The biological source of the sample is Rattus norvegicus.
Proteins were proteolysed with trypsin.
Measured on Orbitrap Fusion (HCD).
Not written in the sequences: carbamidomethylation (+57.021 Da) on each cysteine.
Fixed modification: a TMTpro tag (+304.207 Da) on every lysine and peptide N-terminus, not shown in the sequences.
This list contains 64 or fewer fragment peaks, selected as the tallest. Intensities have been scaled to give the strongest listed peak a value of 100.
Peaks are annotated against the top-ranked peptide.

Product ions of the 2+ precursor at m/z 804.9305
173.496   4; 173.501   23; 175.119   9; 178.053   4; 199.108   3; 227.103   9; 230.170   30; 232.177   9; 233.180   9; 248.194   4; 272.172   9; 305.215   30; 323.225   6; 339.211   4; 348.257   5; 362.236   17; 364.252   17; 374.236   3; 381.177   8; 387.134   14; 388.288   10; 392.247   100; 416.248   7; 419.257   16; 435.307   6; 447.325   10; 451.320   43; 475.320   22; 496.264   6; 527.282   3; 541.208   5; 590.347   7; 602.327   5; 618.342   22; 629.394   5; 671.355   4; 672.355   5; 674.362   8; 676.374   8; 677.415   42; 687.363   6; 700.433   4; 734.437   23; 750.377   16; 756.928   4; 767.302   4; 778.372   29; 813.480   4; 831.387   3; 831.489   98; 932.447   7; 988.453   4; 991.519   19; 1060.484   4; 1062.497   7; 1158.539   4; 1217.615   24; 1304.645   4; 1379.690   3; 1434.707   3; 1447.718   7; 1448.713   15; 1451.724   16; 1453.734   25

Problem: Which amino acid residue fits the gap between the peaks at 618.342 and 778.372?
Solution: Difference 160.030, in line with cysteine (C) with carbamidomethylation (residue mass 160.031).

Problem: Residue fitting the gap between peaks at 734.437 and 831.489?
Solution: Difference 97.052, in line with proline (P) (residue mass 97.053).

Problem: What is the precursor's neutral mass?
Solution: With 1.00728 as the proton mass, (m/z − 1.00728) × 2 = 1607.846 Da.

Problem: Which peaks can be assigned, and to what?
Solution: [(451.320, "y1"), (677.415, "y3"), (734.437, "y4"), (831.489, "y5"), (416.248, "y5(2+)"), (991.519, "y6"), (496.264, "y6(2+)"), (1217.615, "y8"), (392.247, "b1"), (618.342, "b3"), (778.372, "b4"), (932.447, "b6"), (1158.539, "b8"), (813.480, "y5-18"), (364.252, "a1"), (590.347, "a3"), (750.377, "a4"), (199.108, "int. PE-28"), (227.103, "int. PE"), (381.177, "int. PGPE"), (387.134, "int. PEC"), (541.208, "int. PECPG"), (305.215, "intact tag")]

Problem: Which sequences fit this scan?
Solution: SPECPGPEK - 0.99